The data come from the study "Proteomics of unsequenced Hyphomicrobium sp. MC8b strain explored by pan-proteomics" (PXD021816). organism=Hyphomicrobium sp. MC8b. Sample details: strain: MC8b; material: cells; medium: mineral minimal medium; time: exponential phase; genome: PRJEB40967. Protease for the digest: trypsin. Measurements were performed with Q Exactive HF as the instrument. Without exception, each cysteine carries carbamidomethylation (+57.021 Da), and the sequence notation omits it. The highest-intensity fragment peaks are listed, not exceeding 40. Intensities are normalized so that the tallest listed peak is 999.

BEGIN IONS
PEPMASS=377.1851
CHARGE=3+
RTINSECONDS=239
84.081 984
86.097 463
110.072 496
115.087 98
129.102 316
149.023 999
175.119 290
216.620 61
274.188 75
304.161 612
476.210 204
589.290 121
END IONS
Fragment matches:
ion	m/z
y1	175.119
y2	304.161
y4	476.210
y5	589.290
imm. K-NH3	84.081
imm. L/I	86.097
imm. H	110.072
Top hit: KM[Oxidation]AGHLGDER
Confidence in the match: fairly confident
Formula: C45H76N16O16S; Precursor error: -1.0 ppm; Explained intensity: 67%; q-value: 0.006; Observed mass: 1128.533 Da; Residues the ladder does not order: K1-H5, G7-D8